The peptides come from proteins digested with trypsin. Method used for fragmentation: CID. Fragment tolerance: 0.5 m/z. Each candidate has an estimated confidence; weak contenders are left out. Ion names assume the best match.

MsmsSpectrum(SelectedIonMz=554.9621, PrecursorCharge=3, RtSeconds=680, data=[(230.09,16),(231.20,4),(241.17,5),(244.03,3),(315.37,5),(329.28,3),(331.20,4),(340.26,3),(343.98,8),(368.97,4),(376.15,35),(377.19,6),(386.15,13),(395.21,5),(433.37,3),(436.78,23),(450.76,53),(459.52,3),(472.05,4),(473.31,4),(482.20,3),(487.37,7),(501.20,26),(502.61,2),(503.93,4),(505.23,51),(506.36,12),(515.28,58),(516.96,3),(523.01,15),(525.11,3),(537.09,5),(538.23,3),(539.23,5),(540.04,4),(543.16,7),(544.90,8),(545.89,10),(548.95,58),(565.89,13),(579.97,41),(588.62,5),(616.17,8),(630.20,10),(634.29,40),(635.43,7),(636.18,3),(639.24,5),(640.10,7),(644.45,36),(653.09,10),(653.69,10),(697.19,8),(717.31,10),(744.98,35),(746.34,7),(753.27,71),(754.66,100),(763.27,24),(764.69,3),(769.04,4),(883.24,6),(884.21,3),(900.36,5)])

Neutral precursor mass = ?
1661.864 Da, obtained as 3 × (m/z − 1.00728).

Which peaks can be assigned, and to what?
y1	376.15
y2	505.23
y3	634.29
y4	763.27
b7	900.36
b7^2+	450.76
b8^2+	515.28
b9^2+	579.97
b10^2+	644.45
y10-H2O^2+	630.20
b1 or b6^2+	386.15
precursor-H2O^3+	548.95
y1 iso1	377.19
y2 iso1	506.36
y3 iso1	635.43

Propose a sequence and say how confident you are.
[TMT6plex]-RPSSGGEEEEK[TMT6plex]
Conf.: 99%

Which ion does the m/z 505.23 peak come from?
The ion y2 gives the peak at m/z 505.23; it corresponds to the last 2 residues (EK), charge 1+.